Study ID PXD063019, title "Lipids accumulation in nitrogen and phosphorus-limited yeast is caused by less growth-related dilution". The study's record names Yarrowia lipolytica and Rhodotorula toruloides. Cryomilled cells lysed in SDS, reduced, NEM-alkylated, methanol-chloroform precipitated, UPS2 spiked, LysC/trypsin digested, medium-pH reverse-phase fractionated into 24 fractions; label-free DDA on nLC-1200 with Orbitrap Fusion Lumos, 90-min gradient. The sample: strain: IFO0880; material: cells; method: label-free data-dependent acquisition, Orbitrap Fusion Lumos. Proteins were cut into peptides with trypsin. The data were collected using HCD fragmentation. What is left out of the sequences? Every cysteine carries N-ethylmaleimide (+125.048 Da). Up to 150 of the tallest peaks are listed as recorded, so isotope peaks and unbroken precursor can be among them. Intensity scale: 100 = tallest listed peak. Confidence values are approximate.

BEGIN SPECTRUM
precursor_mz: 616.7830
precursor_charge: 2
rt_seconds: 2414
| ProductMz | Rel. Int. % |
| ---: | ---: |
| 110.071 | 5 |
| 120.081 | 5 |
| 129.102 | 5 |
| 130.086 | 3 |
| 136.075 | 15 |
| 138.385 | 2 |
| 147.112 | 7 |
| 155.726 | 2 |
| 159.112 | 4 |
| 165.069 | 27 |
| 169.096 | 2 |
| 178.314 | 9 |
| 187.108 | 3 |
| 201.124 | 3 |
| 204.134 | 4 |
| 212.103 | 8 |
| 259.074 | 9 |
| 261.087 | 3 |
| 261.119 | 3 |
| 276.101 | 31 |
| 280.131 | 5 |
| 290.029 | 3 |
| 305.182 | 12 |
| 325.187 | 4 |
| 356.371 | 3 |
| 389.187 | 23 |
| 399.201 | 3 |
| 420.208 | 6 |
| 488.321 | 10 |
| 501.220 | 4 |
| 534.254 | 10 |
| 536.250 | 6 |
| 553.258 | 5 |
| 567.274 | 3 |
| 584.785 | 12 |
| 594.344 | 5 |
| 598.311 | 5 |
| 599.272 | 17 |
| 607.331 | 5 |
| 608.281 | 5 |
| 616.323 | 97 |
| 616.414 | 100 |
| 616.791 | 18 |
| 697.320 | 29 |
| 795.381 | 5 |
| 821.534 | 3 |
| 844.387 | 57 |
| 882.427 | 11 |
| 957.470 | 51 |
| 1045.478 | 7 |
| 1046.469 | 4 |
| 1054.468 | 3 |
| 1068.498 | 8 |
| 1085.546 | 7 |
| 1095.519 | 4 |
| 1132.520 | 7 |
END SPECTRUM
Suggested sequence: M[+15.9949]QLFYNDTGK
ID confidence: 0.99
Monoisotopic mass: 1231.5543 Da | Share of listed intensity explained: 45% | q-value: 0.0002 | Neutral mass: 1231.551 Da
Fragment assignments: Imm-F at 120.081, y1-H2O at 129.102, y1-NH3 at 130.086, Imm-Y at 136.075, y1 at 147.112, y2-NH3 at 187.108, y2 at 204.134, b2-CH4SO at 212.103, b2-NH3 at 259.074, b2 at 276.101, y3 at 305.182, b3-CH4SO at 325.187, b3 at 389.187, y4 at 420.208, y5 at 534.254, b4 at 536.250, precursor-CH4SO^2+ at 584.785, precursor-NH3^2+ at 608.281, y6 at 697.320, y7 at 844.387, y8 at 957.470, y9-NH3 at 1068.498, y9 at 1085.546